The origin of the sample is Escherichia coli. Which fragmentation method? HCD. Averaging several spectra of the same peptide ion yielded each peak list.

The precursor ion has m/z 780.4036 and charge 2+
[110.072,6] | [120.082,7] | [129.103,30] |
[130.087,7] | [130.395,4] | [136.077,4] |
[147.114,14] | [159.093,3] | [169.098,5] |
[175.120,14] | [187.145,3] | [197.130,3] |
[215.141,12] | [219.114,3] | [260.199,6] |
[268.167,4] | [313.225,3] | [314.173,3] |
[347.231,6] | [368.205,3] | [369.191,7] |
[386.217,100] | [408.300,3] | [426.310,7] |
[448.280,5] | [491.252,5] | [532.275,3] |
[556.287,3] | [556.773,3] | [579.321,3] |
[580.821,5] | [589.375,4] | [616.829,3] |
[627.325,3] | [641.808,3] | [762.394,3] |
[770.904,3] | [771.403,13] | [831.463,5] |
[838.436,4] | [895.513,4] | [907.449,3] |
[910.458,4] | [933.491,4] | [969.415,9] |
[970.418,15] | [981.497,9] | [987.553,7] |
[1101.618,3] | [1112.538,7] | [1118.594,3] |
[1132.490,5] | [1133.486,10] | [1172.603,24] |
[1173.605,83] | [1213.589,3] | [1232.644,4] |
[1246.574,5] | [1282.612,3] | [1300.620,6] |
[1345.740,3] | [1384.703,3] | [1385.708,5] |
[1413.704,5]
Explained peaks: 147.114: y1 +K | 260.199: y2 +L | 347.231: y3 +S | 448.280: y4 +T | 579.321: y5 +M | 933.491: y8 +PWA | 580.821: y10 2+ +RA | 556.287: b5 | 627.325: b6 +A | 910.458: b8 +PW | 981.497: b9 +A | 491.252: b9 2+ | 1112.538: b10 +M | 556.773: b10 2+ | 1213.589: b11 +T | 1300.620: b12 +S | 1413.704: b13 +L | 129.103: y1-H2O | 130.087: y1-NH3 | 1282.612: b12-H2O | 641.808: b12-H2O 2+ | 1385.708: a13 | 771.403: prec-H2O 2+ | 159.093: imm(W)
Call: GNLDRAPWAMTSLK
Probability correct: 99%
Close rivals: none close
PTMs: none | Chemical formula: C68H110N20O20S | Theoretical neutral mass: 1558.7926 Da | Cleavages seen: 9 of 13 | Taxon: Escherichia coli